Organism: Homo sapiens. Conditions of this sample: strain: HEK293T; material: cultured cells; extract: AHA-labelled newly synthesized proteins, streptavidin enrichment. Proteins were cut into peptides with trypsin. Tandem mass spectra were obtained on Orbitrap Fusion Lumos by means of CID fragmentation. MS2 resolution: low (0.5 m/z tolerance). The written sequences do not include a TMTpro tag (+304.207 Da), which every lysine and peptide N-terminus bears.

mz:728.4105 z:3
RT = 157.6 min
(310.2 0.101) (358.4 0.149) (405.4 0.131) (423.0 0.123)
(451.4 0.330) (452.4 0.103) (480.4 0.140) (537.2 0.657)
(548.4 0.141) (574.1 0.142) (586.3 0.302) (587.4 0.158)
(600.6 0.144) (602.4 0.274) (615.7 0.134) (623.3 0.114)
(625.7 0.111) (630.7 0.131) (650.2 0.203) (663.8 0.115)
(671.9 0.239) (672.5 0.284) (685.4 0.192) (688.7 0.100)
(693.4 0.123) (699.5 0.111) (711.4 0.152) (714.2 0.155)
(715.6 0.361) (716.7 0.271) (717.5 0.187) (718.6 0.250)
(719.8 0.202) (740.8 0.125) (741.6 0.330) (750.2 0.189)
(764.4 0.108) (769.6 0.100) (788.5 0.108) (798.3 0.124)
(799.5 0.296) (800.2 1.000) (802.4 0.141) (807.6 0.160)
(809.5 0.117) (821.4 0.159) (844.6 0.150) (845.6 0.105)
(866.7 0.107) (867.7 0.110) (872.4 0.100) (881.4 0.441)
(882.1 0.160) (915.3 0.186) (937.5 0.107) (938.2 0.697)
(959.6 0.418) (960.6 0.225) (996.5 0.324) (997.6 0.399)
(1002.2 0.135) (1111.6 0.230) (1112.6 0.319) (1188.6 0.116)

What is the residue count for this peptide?
A total of 16 residues.

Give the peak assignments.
[(310.2, "y2"), (586.3, "y4"), (602.4, "b3"), (685.4, "y5"), (693.4, "b10++"), (715.6, "b4"), (750.2, "b11++"), (799.5, "b12++"), (844.6, "b5"), (845.6, "b5 M+1"), (881.4, "b13++"), (937.5, "b14++"), (959.6, "b6"), (960.6, "b6 M+1"), (996.5, "y8"), (1111.6, "y9")]

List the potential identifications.
LLAIEDIDPTLVYIQY
Certainty: secure, 99%

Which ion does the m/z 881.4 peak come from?
mz=881.4; ion=b13++; description=the first 13 residues (LLAIEDIDPTLVY), charge 2+

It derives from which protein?
Cleavage stimulation factor subunit 3 (CSTF3, Q12996), residues 366 to 381.